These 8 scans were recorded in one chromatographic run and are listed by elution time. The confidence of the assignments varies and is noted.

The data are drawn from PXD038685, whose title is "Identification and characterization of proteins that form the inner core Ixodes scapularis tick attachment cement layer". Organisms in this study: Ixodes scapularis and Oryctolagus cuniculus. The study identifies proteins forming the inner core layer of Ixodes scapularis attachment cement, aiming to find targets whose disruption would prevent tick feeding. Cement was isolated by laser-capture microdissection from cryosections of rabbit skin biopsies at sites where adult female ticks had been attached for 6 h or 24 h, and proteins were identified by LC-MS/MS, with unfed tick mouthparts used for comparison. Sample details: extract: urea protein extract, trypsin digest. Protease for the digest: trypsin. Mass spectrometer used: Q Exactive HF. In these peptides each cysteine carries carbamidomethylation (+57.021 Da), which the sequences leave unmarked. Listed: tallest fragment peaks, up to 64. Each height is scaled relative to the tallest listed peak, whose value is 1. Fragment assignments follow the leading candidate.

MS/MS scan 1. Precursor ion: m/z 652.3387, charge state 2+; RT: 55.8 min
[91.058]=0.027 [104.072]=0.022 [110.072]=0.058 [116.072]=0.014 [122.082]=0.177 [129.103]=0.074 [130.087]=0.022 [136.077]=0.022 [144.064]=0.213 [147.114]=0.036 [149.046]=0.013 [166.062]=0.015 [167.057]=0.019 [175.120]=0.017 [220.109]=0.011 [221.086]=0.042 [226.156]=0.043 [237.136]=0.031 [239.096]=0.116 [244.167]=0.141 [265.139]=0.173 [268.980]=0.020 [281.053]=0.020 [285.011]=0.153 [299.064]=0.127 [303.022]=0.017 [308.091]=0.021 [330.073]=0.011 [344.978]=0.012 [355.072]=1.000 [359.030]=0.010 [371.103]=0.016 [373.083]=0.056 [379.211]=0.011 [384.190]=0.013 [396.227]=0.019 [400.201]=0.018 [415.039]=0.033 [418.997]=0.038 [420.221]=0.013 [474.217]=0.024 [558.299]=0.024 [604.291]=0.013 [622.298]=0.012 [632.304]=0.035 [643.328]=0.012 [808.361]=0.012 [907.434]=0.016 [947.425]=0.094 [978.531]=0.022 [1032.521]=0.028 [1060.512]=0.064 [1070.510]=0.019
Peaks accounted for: y1 147.114 | y2 244.167 | b10 947.425 | b10++ 474.217 | b11 1060.512 | y1-H2O 129.103 | y1-NH3 130.087 | y2-H2O 226.156 | a11 1032.521 | precursor-H2O++ 643.328
Possible identities:
1) QRSGSASDASLPK: 0.70

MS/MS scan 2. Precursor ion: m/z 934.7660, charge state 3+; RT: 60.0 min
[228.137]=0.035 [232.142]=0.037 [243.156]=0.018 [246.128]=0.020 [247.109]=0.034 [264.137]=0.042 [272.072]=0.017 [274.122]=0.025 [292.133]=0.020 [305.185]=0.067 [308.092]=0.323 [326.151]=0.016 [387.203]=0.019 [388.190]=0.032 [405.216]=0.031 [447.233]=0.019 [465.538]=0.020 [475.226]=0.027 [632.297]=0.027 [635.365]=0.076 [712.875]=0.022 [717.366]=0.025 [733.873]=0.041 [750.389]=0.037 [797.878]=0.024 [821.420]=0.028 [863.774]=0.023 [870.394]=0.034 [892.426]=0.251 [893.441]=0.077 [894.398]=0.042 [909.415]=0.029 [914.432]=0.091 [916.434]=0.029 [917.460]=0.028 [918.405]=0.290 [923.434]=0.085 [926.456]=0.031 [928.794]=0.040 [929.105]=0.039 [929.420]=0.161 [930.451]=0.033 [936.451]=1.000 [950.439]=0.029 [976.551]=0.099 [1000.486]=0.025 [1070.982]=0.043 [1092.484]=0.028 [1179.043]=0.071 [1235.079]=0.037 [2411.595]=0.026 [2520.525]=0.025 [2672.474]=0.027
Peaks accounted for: none
Possible identities: no reliable match

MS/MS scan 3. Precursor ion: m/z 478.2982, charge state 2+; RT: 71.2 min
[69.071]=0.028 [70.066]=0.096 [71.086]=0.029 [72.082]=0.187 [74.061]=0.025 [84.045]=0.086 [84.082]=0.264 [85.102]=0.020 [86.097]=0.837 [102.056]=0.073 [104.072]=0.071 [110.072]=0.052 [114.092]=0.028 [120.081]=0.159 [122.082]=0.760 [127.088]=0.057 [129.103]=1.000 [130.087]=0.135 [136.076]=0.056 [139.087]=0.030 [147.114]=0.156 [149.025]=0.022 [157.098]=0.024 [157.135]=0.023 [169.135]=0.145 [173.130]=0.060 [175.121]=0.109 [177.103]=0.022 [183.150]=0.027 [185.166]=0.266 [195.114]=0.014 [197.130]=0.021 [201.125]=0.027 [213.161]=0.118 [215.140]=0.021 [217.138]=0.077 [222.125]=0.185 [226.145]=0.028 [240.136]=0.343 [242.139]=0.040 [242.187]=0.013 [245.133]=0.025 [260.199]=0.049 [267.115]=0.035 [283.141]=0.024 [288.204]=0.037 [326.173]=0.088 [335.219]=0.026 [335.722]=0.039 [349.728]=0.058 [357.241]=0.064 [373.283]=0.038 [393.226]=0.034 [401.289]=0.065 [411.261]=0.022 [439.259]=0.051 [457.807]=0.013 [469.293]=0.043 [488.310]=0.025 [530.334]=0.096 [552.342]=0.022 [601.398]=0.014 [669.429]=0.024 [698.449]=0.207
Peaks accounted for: y1 147.114 | y2 260.199 | y3 373.283 | y4 488.310 | b2 242.187 | y1-H2O 129.103 | y1-NH3 130.087 | precursor-H2O++ 469.293 | imm(P) 70.066 | imm(E-H2O) 84.045 | imm(K-NH3) 84.082 | imm(L/I) 86.097 | imm(E) 102.056
Possible identities:
1) KIPEDILK: 0.65

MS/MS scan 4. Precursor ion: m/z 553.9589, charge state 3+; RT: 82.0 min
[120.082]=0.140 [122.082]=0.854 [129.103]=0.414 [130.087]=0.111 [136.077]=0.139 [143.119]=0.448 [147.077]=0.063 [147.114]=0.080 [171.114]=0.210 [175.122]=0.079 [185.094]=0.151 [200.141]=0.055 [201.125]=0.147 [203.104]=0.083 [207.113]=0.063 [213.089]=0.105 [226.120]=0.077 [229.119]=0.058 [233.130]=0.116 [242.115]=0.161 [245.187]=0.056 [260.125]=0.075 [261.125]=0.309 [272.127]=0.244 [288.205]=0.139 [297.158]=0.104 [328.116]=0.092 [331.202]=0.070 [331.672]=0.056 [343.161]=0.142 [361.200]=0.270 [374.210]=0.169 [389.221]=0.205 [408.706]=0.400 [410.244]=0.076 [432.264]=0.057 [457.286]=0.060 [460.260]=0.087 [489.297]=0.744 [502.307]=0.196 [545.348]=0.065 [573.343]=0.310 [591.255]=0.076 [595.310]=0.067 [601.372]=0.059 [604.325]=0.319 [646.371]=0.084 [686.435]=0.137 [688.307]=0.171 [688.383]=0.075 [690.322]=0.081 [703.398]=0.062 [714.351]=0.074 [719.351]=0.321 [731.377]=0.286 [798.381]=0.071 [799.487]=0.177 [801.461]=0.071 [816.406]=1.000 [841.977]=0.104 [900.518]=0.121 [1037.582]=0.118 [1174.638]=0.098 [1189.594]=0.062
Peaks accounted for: none
Possible identities: unidentified

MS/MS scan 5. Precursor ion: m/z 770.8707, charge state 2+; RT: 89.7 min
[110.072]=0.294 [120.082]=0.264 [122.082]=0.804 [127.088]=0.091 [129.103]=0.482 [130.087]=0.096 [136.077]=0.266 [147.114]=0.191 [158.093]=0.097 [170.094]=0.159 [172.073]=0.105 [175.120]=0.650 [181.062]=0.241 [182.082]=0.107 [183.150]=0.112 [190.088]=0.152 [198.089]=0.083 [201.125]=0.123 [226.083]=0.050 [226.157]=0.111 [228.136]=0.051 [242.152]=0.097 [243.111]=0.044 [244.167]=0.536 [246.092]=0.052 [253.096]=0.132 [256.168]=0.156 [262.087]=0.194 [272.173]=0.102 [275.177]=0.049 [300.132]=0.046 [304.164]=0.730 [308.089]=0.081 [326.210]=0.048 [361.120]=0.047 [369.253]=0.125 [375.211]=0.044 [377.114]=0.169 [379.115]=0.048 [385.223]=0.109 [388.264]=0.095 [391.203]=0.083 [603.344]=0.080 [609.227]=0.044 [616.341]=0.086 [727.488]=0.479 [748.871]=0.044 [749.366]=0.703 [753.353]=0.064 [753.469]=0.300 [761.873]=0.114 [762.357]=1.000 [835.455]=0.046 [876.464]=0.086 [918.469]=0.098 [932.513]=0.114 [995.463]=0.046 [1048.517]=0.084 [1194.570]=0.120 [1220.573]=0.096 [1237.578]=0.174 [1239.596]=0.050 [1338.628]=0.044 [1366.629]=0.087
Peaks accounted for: none
Possible identities: unidentified

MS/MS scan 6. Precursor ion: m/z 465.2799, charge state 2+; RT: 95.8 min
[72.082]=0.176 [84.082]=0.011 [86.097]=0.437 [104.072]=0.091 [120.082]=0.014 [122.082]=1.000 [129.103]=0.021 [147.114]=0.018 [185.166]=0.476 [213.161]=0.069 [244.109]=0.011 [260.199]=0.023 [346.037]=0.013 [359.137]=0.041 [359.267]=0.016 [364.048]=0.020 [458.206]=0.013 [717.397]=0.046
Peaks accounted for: y1 147.114 | y2 260.199 | y3 359.267 | y6 717.397 | b2 213.161 | y1-H2O 129.103 | a2 185.166 | int(GW) 244.109 | int(GWD) 359.137 | int(VGWD) 458.206 | imm(V) 72.082 | imm(K-NH3) 84.082 | imm(L/I) 86.097
Possible identities:
1) LVGWDVLK: 0.75

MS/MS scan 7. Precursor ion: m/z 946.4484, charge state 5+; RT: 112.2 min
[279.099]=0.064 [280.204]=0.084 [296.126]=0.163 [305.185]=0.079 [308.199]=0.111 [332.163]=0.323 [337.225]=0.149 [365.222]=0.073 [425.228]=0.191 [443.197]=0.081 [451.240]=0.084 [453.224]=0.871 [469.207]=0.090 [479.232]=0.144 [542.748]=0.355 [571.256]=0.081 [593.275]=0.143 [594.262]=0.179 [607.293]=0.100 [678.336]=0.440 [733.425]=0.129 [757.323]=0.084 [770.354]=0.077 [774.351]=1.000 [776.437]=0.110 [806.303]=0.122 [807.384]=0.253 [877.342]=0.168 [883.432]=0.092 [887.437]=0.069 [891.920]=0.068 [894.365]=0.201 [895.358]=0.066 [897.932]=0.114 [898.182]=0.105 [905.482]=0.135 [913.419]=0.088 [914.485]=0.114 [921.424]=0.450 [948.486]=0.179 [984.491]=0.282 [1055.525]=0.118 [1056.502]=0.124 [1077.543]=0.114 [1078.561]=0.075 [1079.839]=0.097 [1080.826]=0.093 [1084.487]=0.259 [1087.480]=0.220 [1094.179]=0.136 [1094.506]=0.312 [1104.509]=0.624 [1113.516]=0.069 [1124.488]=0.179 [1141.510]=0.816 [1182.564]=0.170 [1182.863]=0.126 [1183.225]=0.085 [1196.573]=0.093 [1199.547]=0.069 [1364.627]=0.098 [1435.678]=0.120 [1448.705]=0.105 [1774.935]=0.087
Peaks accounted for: none
Possible identities: not identified

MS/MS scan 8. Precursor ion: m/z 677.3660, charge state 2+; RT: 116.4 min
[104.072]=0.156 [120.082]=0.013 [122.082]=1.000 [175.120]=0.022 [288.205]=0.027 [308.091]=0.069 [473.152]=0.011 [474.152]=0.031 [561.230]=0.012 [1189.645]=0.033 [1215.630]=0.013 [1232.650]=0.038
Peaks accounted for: none
Possible identities: not identified